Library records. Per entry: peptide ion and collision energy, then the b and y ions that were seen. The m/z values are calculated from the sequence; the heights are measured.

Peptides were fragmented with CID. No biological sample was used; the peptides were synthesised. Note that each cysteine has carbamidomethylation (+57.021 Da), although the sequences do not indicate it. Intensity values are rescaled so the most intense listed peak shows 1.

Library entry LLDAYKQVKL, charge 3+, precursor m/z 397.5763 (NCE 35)
227.175 (0.070) <b_2>
342.202 (0.010) <b_3>
389.745 (0.020) <y_6²⁺>
425.263 (0.060) <y_7²⁺>
482.777 (1.000) <y_8²⁺>
530.313 (0.020) <b_9²⁺>
539.319 (0.430) <y_9²⁺>

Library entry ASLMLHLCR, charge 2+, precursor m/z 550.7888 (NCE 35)
175.119 (0.106) <y_1>
272.160 (0.128) <b_3>
293.150 (0.085) <y_4²⁺>
327.176 (0.085) <b_6²⁺>
335.150 (0.213) <y_2>
349.692 (0.085) <y_5²⁺>
383.718 (0.021) <b_7²⁺>
403.201 (0.128) <b_4>
415.212 (0.277) <y_6²⁺>
448.234 (0.447) <y_3>
463.733 (0.064) <b_8²⁺>
471.754 (0.383) <y_7²⁺>
515.270 (0.277) <y_8²⁺>
516.285 (0.149) <b_5>
585.293 (1.000) <y_4>
653.344 (0.213) <b_6>
698.377 (0.638) <y_5>
766.428 (0.149) <b_7>
829.417 (0.319) <y_6>
926.459 (0.106) <b_8>
942.501 (0.064) <y_7>

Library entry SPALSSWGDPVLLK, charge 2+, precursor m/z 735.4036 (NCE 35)
256.129 (0.220) <b_3>
260.197 (0.060) <y_2>
369.213 (0.260) <b_4>
373.281 (0.120) <y_3>
456.245 (0.140) <b_5>
472.349 (0.010) <y_4>
507.785 (0.070) <y_9²⁺>
543.277 (0.070) <b_6>
551.301 (0.020) <y_10²⁺>
569.402 (1.000) <y_5>
607.843 (0.020) <y_11²⁺>
643.361 (0.030) <y_12²⁺>
684.429 (0.200) <y_6>
691.888 (0.090) <y_13²⁺>
741.451 (0.260) <y_7>
786.378 (0.050) <b_8>
901.405 (0.430) <b_9>
927.530 (0.560) <y_8>
1014.562 (0.620) <y_9>
1097.526 (0.130) <b_11>
1101.594 (0.970) <y_10>
1210.610 (0.140) <b_12>
1214.678 (0.160) <y_11>
1285.715 (0.070) <y_12>
1323.694 (0.130) <b_13>

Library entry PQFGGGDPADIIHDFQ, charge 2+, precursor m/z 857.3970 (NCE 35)
294.145 (0.020) <y_2>
373.187 (0.060) <b_3>
409.172 (0.030) <y_3>
430.208 (0.020) <b_4>
479.735 (0.020) <y_8²⁺>
487.230 (0.010) <b_5>
544.251 (0.030) <b_6>
546.231 (0.250) <y_4>
614.286 (0.020) <y_11²⁺>
642.796 (0.100) <y_12²⁺>
653.315 (0.090) <b_13²⁺>
659.278 (0.860) <b_7>
671.307 (0.030) <y_13²⁺>
710.828 (0.250) <b_14²⁺>
744.841 (0.060) <y_14²⁺>
756.331 (0.050) <b_8>
772.399 (0.240) <y_6>
784.362 (0.240) <b_15²⁺>
808.871 (0.180) <y_15²⁺>
827.368 (0.220) <b_9>
887.426 (0.110) <y_7>
942.395 (0.220) <b_10>
958.463 (0.020) <y_8>
1055.479 (1.000) <b_11>
1168.563 (0.190) <b_12>
1170.543 (0.050) <y_10>
1227.564 (0.060) <y_11>
1284.585 (0.070) <y_12>
1305.622 (0.060) <b_13>
1341.607 (0.140) <y_13>
1420.649 (0.080) <b_14>
1488.675 (0.190) <y_14>
1567.718 (0.020) <b_15>

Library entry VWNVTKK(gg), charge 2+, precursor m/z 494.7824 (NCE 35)
261.156 (0.240) <y_1>
286.155 (0.440) <b_2>
389.251 (0.070) <y_2>
400.198 (0.240) <b_3>
445.248 (0.170) <y_6²⁺>
490.298 (0.010) <y_3>
499.266 (0.030) <b_4>
589.367 (0.230) <y_4>
600.314 (0.040) <b_5>
703.410 (1.000) <y_5>
728.409 (0.040) <b_6>
889.489 (0.020) <y_6>